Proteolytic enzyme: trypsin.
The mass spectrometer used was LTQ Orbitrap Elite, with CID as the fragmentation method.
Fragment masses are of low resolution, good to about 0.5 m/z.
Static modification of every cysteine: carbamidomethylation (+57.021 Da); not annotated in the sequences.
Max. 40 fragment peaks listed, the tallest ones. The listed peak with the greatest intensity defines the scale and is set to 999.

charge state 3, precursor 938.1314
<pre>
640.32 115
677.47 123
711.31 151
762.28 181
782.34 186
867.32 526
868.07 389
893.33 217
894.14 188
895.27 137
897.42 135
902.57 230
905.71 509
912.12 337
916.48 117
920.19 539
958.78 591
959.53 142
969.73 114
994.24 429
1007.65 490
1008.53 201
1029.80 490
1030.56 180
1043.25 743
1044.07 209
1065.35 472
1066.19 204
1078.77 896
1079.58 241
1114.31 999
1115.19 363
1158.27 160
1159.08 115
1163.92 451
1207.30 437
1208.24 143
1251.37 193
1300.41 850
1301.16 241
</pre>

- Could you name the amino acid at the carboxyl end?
  R, arginine.

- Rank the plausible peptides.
  NVGESVAAALS[+79.9663]PLGIEVDIDVEHGGKR
Posterior probability: 95%

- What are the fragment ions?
  640.32 (b7-NH3+); 677.47 (y12++); 711.31 (b8-NH3+); 762.28 (y14++); 782.34 (y7+); 867.32 (y16++ or y25+++); 897.42 (y8+); 905.71 (parent-H3PO4+++); 958.78 (b19++ or y18-H3PO4++); 994.24 (y19-H3PO4++); 1007.65 (y18++); 1029.80 (y20-H3PO4++); 1043.25 (y19++); 1065.35 (b21++ or y21-H3PO4++); 1078.77 (y20++); 1114.31 (y21++); 1158.27 (y23-H3PO4++); 1163.92 (y22++); 1207.30 (y23++); 1251.37 (y25-H3PO4++); 1300.41 (y25++)

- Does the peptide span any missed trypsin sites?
  Uncut after K26; total 1.

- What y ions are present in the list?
  y7, y8, y12, y14, y18, y19, y20, y21, y22, y23 and y25.

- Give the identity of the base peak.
  You are looking at y21++ at m/z 1114.31, which corresponds to the last 21 residues (AAALSPLGIEVDIDVEHGGKR), charge 2+.

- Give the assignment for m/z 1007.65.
  At m/z 1007.65: y18++, corresponding to the last 18 residues (LSPLGIEVDIDVEHGGKR), charge 2+.